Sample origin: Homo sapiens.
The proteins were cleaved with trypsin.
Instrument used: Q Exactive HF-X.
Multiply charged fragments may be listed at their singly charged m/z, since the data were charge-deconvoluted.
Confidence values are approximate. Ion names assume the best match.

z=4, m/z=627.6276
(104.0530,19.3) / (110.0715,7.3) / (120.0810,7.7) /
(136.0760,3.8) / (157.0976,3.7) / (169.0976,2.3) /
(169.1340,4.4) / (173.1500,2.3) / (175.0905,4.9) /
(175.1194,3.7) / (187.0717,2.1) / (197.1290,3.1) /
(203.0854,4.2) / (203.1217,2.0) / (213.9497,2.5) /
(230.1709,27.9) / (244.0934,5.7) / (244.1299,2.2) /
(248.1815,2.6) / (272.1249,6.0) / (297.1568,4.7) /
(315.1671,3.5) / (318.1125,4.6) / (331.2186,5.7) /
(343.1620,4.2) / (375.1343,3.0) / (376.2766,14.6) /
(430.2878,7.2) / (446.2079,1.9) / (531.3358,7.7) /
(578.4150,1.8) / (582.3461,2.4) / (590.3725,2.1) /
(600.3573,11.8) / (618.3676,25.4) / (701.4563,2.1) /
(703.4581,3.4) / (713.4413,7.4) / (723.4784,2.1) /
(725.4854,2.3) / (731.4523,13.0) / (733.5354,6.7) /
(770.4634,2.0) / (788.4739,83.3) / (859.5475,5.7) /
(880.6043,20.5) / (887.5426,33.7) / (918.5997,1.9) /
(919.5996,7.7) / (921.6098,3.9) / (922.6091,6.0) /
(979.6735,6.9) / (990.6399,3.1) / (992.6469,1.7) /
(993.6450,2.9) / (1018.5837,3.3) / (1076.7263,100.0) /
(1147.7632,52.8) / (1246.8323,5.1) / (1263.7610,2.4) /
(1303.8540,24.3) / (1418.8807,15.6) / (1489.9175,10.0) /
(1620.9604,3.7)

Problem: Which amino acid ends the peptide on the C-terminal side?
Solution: Lysine, i.e. K.

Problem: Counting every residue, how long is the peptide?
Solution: It has 18 residues.

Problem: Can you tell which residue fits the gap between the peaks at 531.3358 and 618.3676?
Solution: A residue mass of 87.0320, that of serine (S), matches the observed gap of 87.0318.

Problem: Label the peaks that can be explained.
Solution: y1 376.2766; y2 733.5354; y3 880.6043; y4 979.6735; y5 1076.7263; y6 1147.7632; y7 1246.8323; y8 1303.8540; y9 1418.8807; y10 1489.9175; y11 1620.9604; b1 331.2186; b2 430.2878; b3 531.3358; b4 618.3676; b5 731.4523; b6 788.4739; b7 887.5426; b8 1018.5837; b4-H2O 600.3573; b5-H2O 713.4413; b6-H2O 770.4634; a4 590.3725; a5 703.4581; a7 859.5475; int(GV) 157.0976; int(AP) 169.0976; int(PV-CO) 169.1340; int(MA-CO) 175.0905; int(AD) 187.0717; int(PV) 197.1290; int(MA) 203.0854; int(ADG) 244.0934; int(DGV) 272.1249; int(MAD) 318.1125; int(ADGV) 343.1620; int(MADG) 375.1343; int(PVFK[TMT6plex]) 701.4563; M immonium 104.0530; F immonium 120.0810; tag ion 230.1709

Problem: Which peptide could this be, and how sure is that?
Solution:
1. [TMT6plex]-TVTSLGVMADGVAPVFK[TMT6plex]K[TMT6plex] (99%)

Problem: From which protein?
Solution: WW domain-binding protein 4 (WBP4, O75554), residues 341 to 358.

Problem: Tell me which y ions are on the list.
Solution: y1, y2, y3, y4, y5, y6, y7, y8, y9, y10 and y11.

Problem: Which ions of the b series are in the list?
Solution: b1, b2, b3, b4, b5, b6, b7 and b8.

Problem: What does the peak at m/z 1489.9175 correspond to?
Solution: That peak, m/z 1489.9175, is y10: the last 10 residues (ADGVAPVFKK), charge 1+.